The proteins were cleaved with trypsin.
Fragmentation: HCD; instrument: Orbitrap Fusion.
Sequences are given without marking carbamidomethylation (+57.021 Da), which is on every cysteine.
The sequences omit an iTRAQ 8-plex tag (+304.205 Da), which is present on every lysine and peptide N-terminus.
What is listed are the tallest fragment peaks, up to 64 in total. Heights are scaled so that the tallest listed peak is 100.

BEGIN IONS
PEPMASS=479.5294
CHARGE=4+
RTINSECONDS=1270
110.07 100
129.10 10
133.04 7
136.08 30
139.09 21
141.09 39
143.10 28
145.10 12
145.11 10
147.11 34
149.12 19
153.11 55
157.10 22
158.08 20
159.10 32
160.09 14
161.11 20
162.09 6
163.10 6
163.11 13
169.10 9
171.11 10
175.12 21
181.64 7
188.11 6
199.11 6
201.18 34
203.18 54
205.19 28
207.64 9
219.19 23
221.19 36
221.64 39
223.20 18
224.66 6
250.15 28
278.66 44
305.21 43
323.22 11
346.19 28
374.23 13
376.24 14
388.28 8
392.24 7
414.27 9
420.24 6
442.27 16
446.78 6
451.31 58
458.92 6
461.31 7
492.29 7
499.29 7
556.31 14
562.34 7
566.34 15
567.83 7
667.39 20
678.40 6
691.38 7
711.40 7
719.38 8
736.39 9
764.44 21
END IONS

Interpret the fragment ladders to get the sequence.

The uncharged mass of the precursor at m/z 479.5294 (4+) is 1914.088 Da.

y ladder from the C-terminus, baseline water + proton = 19.018:
y1 451.31: +432.29 = K(+304.21)
y2 566.34: +115.03 = D
y3 667.39: +101.05 = T
y4 764.44: +97.05 = P
What remains between the final y ion and the whole peptide (MH+)? 1150.66 = residues left unassigned

b series from the N-terminal end, starting value H+ (1.007):
b1 442.27: +441.26 = H with the terminal +304.21
b2 499.29: +57.02 = G
b3 556.31: +57.02 = G
b4 719.38: +163.07 = Y

Across the two ladders, b 719.38 to the complement of y 764.44: 432.28 = K(+304.21)

The matching sequence is HGGYKPTDK, which has a calculated mass of 1914.109 Da.

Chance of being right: 99%
Assignments: 110.07: imm H, 136.08: imm Y, 221.64: b1++, 250.15: b2++, 278.66: b3++, 414.27: a1+, 442.27: b1+, 451.31: y1+, 499.29: b2+, 556.31: b3+, 566.34: y2+, 567.83: b5-NH3++, 667.39: y3+, 691.38: a4+, 719.38: b4+, 764.44: y4+